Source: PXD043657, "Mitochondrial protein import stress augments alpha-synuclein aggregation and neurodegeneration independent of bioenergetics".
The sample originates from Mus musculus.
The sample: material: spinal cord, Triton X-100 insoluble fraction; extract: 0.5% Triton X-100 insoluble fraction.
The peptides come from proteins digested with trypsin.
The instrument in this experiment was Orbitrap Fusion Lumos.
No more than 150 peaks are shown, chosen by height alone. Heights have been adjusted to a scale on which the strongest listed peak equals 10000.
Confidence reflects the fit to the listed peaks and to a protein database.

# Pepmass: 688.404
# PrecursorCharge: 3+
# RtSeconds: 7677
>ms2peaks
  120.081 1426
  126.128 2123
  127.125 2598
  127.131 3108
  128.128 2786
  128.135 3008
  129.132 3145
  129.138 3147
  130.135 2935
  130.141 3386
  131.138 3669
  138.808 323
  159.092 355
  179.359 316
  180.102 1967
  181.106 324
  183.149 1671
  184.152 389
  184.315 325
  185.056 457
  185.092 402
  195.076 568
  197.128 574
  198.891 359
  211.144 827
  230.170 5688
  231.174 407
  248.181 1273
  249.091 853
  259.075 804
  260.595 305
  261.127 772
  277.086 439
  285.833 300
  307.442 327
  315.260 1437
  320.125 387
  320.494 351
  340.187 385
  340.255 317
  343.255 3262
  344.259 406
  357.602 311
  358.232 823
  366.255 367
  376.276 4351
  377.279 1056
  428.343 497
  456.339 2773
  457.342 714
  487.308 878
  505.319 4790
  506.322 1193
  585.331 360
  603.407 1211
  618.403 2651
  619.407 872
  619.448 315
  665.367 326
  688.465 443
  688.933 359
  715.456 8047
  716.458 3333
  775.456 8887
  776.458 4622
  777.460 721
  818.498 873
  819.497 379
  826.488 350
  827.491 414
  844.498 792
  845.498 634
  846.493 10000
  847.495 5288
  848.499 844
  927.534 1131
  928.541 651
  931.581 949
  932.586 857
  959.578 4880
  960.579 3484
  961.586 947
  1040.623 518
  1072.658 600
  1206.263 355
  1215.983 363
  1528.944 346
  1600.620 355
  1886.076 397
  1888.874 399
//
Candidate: [TMT6plex]-LIFGDALLM[Oxidation]EPLEK[TMT6plex], probability 99%
Modified residues: a TMT 6/10/11-plex tag on the N-terminus, oxidation on M9 and a TMT 6/10/11-plex tag on K14; Cleavages seen: 12 of 13; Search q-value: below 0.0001; Observed mass: 2062.190 Da; Residues the ladder does not order: G4-D5
Matched peaks: 120.081 -> Imm-F | 126.128 -> tag reporter | 127.125 -> tag reporter | 127.131 -> tag reporter | 128.128 -> tag reporter | 128.135 -> tag reporter | 129.132 -> tag reporter | 129.138 -> tag reporter | 130.135 -> tag reporter | 130.141 -> tag reporter | 131.138 -> tag reporter | 183.149 -> int PL-CO | 184.152 -> int PL-CO iso1 | 211.144 -> int PL | 230.170 -> tag ion | 231.174 -> tag ion iso1 | 249.091 -> int M[Oxidation]E-CO | 259.075 -> int M[Oxidation]E-H2O | 261.127 -> int LM[Oxidation] | 277.086 -> int M[Oxidation]E | 315.260 -> a1 | 320.125 -> int FGD | 340.187 -> int EPL | 343.255 -> b1 | 344.259 -> b1 iso1 | 358.232 -> y4^2 | 376.276 -> y1 | 377.279 -> y1 iso1 | 428.343 -> a2 | 456.339 -> b2 | 457.342 -> b2 iso1 | 487.308 -> y2-H2O | 505.319 -> y2 | 506.322 -> y2 iso1 | 603.407 -> b3 | 618.403 -> y3 | 619.407 -> y3 iso1 | 715.456 -> y4 | 716.458 -> y4 iso1 | 775.456 -> b5 | 776.458 -> b5 iso1 | 777.460 -> b5 iso2 | 818.498 -> a6 | 819.497 -> a6 iso1 | 826.488 -> y5-H2O | 844.498 -> y5 | 845.498 -> y5 iso1 | 846.493 -> b6 | 847.495 -> b6 iso1 | 848.499 -> b6 iso2 | 927.534 -> y6-CH4SO | 928.541 -> y6-CH4SO iso1 | 931.581 -> a7 | 932.586 -> a7 iso1 | 959.578 -> b7 | 960.579 -> b7 iso1 | 961.586 -> b7 iso2 | 1040.623 -> y7-CH4SO | 1072.658 -> b8